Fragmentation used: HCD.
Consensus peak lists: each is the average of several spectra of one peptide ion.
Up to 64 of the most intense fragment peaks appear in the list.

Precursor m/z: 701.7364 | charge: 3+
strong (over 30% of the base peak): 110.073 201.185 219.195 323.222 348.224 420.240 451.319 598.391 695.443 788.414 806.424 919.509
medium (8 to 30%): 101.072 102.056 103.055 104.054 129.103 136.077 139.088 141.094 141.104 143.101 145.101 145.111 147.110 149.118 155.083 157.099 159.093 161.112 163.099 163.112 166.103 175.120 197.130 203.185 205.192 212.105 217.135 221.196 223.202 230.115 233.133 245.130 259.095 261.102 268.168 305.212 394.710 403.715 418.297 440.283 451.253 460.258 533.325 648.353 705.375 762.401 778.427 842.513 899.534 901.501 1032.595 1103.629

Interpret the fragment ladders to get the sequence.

For precursor m/z 701.7364 and charge 3+: neutral mass 2102.187 Da.

y fragments, read from the C-terminus, starting with one water and one proton (19.018):
y1 451.319: +432.301 = K(+304.21)
y2 598.391: +147.072 = F
y3 695.443: +97.052 = P
y4 842.513: +147.070 = F
y5 899.534: +57.021 = G
Last y ion to whole peptide (MH+): 1203.66 = a gap of unknown composition

Here is the b series, read from the N-terminus and starting from a proton (1.007):
b1 420.240: +419.233 = D with the terminal +304.21
b2 533.325: +113.085 = L/I
b3 648.353: +115.028 = D
b4 705.375: +57.022 = G
b5 806.424: +101.049 = T
b6 919.509: +113.085 = L/I
b7 1032.595: +113.086 = L/I
b8 1103.629: +71.034 = A

Across the two ladders, b 1103.629 to the complement of y 899.534: 101.04 = T

The matching sequence is (+304.21)-DLDGTILATGFPFK(+304.21), which has a calculated mass of 2102.187 Da. The ladders do not distinguish L from I.

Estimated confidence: 99%
Peak annotations: 695.443 y3, 451.319 y1, 919.509 b6, 806.424 b5, 788.414 b5-H2O, 348.224 y3 2+, 598.391 y2, 420.240 b1, 217.135 internal FP-CO, 648.353 b3, 305.212 intact tag, 1032.595 b7, 901.501 b6-H2O, 705.375 b4, 533.325 b2, 212.105 internal ATG-H2O, 230.115 internal ATG, 899.534 y5, 245.130 internal FP, 842.513 y4, 778.427 a5, 1103.629 b8